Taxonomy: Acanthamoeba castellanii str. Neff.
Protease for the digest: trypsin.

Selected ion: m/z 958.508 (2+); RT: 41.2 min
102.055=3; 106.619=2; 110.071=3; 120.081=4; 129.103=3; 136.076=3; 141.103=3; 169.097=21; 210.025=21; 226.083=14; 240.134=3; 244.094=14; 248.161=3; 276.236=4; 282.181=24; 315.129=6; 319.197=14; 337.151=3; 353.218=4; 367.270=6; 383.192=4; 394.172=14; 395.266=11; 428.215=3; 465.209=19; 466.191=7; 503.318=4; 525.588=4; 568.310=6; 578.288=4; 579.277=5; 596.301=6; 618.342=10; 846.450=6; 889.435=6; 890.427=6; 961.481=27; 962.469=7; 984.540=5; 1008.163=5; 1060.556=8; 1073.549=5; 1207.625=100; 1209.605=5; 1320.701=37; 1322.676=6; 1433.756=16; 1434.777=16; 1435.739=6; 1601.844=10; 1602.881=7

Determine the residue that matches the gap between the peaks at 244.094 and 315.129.
The gap comes to 71.035. The residue that fits is alanine (A), residue mass 71.037.

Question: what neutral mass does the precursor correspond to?
1915.001 Da; that is (m/z − 1.00728) times 2.

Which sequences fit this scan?
ENAPAIIFVDEVDAIATK 99%

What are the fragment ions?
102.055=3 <a1>; 106.619=2 <unknown>; 110.071=3 <unknown>; 120.081=4 <F immonium>; 129.103=3 <y1-H2O>; 136.076=3 <unknown>; 141.103=3 <int. AP-CO>; 169.097=21 <int. AP>; 210.025=21 <unknown>; 226.083=14 <b2-H2O>; 240.134=3 <int. APA>; 244.094=14 <b2>; 248.161=3 <y2>; 276.236=4 <unknown>; 282.181=24 <int. PAI>; 315.129=6 <b3>; 319.197=14 <y3>; 337.151=3 <unknown>; 353.218=4 <int. APAI>; 367.270=6 <unknown>; 383.192=4 <unknown>; 394.172=14 <b4-H2O>; 395.266=11 <int. PAII>; 428.215=3 <unknown>; 465.209=19 <b5-H2O>; 466.191=7 <b5-NH3>; 503.318=4 <y5>; 525.588=4 <unknown>; 568.310=6 <a6>; 578.288=4 <b6-H2O>; 579.277=5 <b6-NH3>; 596.301=6 <b6>; 618.342=10 <y6>; 846.450=6 <y8>; 889.435=6 <unknown>; 890.427=6 <unknown>; 961.481=27 <y9>; 962.469=7 <unknown>; 984.540=5 <unknown>; 1008.163=5 <unknown>; 1060.556=8 <y10>; 1073.549=5 <unknown>; 1207.625=100 <y11>; 1209.605=5 <unknown>; 1320.701=37 <y12>; 1322.676=6 <unknown>; 1433.756=16 <unknown>; 1434.777=16 <unknown>; 1435.739=6 <unknown>; 1601.844=10 <unknown>; 1602.881=7 <unknown>

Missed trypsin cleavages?
Zero.